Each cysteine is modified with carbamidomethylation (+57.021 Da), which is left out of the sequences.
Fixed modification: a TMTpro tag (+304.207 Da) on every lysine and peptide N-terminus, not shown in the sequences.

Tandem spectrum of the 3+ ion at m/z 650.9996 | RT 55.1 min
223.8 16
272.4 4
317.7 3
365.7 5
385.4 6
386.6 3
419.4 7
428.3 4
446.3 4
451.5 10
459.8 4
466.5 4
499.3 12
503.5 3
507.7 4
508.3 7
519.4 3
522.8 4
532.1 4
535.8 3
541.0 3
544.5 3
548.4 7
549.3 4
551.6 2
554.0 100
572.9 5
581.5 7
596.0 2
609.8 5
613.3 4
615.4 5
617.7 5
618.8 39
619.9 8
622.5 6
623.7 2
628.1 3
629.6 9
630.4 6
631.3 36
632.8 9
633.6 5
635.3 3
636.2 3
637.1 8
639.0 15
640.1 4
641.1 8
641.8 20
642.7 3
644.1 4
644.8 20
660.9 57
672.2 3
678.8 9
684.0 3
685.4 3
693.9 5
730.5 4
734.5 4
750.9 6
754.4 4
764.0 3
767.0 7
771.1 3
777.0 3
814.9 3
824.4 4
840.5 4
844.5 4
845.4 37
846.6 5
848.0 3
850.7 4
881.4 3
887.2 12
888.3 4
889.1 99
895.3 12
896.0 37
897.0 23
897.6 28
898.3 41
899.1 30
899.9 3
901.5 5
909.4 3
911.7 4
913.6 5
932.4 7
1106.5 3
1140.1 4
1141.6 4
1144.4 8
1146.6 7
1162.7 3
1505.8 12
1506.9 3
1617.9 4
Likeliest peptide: NPDVDTSFLPDRDR
Est. probability: 99%
Theoretical neutral mass: 1949.9768 Da | Error: +0.1 ppm | Share of listed intensity explained: 41% | Backbone bonds with an ion: 8 of 13 | Stretches of unproven order: P2-D3, F8-D11, R12-D13
Ions assigned:
m/z 223.8: y3++
m/z 419.4: b1
m/z 428.3: y3-H2O
m/z 446.3: y3
m/z 459.8: y7++
m/z 499.3: b2-NH3
m/z 503.5: y8++
m/z 554.0: y9++
m/z 613.3: b3-H2O
m/z 631.3: b3
m/z 660.9: y11++
m/z 730.5: b4
m/z 767.0: y13++
m/z 845.4: b5
m/z 846.6: b5 isotope
m/z 889.1: b13++
m/z 1106.5: y9
m/z 1505.8: b11
m/z 1506.9: b11 isotope

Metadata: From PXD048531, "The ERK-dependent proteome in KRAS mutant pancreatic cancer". The sample was taken from Homo sapiens. The study maps ERK-dependent protein and phosphosite changes in KRAS mutant pancreatic cancer cell lines treated with the selective ERK1/2 inhibitor SCH772984 or DMSO for 1 and 24 h. Each cell line forms one TMTpro 16-plex set (quadruplicates per condition and time), fractionated by high-pH reversed phase and analysed for global proteome and Fe-NTA/TiO2-enriched phosphoproteome. Conditions of this sample: material: cultured cells; health: pancreatic ductal adenocarcinoma (KRAS mutant); extract: total peptides (global proteome); multiplexed conditions: SCH772984 1 uM vs vehicle (DMSO), 1 h and 24 h; fraction: 8. Digest: trypsin. Recorded with CID fragmentation (instrument: Orbitrap Fusion Lumos). Expect fragment mass errors of up to 0.5 m/z.